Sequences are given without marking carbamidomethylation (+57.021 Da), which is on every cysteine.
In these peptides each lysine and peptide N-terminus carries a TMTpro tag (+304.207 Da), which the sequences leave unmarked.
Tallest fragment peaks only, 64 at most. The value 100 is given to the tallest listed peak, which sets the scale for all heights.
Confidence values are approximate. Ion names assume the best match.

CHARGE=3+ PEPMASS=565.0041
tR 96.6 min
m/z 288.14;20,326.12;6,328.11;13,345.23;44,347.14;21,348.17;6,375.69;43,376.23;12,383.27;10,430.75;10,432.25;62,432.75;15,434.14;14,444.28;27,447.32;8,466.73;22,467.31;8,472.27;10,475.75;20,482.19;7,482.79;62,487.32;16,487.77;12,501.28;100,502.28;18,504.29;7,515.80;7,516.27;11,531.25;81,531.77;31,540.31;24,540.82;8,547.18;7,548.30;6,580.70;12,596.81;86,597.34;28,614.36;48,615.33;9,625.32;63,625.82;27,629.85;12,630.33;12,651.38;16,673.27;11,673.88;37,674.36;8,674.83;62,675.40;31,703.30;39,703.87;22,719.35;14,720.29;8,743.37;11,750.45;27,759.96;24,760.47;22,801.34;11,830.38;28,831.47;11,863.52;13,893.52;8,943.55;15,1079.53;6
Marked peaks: {"288.14": "y2 +LR", "345.23": "y3 +G", "444.28": "y4 +V", "501.28": "y5 +G", "614.36": "y6 +I", "743.37": "y7 +E", "830.38": "y8 +S", "943.55": "y9 +L", "472.27": "y9++", "376.23": "b1 +A", "504.29": "b2 +Q", "651.38": "b3 +F", "326.12": "b3++", "750.45": "b4 +V", "863.52": "b5 +L", "432.25": "b5++", "475.75": "b6++ +S", "1079.53": "b7 +E", "540.31": "b7++", "596.81": "b8++ +I", "625.32": "b9++ +G", "674.83": "b10++ +V", "703.30": "b11++ +G", "759.96": "b12++ +L", "466.73": "b6-H2O++", "531.25": "b7-H2O++", "502.28": "y5 iso1", "615.33": "y6 iso1", "831.47": "y8 iso1"}
First choice: AQFVLSEIGVGLR
Confidence in the match: very strong, 99%
Molecular formula: C71[13C]7H130N18[15N]2O21
Monoisotopic mass: 1691.9895 Da
Bonds covered: 12 of 12
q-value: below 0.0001
Precursor neutral mass: 1691.990 Da
Stretches of unproven order: none

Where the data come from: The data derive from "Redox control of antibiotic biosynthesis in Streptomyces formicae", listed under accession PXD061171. The sample analysed here came from Streptomyces formicae. Peptides were generated by digestion with trypsin. The fragmentation method was CID, and the measurements were made on Orbitrap Eclipse. Fragments were measured at unit resolution, so match them within 0.5 m/z.